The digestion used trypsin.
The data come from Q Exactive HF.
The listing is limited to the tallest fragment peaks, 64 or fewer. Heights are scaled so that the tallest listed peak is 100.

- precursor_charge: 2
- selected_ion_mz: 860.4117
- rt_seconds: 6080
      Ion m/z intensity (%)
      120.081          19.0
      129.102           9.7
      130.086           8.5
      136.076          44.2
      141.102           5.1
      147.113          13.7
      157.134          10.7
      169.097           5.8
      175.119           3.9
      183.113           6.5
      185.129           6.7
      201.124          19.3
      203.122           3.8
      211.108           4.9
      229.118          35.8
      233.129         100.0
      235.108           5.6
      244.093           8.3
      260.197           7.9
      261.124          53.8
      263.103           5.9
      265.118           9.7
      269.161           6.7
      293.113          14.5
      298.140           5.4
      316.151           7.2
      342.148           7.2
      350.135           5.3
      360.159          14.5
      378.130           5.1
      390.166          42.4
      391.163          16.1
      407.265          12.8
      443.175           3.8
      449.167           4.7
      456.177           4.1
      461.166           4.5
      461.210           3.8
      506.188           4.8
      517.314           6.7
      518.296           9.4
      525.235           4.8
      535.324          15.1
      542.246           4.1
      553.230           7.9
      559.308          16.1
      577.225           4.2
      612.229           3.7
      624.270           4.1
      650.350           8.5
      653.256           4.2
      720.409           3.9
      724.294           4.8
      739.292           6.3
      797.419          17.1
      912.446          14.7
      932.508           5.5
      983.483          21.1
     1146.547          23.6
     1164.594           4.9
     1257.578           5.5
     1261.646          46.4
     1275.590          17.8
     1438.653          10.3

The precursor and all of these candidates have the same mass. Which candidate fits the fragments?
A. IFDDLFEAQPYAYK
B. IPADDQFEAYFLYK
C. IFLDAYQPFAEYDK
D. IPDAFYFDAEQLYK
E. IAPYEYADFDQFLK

Answer: E

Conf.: 0.90
Assignments: 147.113: y1; 260.197: y2; 407.265: y3; 535.324: y4; 650.350: y5; 797.419: y6; 912.446: y7; 983.483: y8; 1146.547: y9; 1275.590: y10; 1438.653: y11; 185.129: b2; 129.102: y1-H2O; 130.086: y1-NH3; 517.314: y4-H2O; 518.296: y4-NH3; 1257.578: y10-H2O; 157.134: a2; 350.135: int. YAD; 378.130: int. DFD; 390.166: int. PYE; 391.163: int. FDQ; 449.167: int. ADFD; 456.177: int. YEY; 506.188: int. DFDQ; 553.230: int. PYEY; 624.270: int. PYEYA; 739.292: int. PYEYAD; 120.081: Imm-F; 136.076: Imm-Y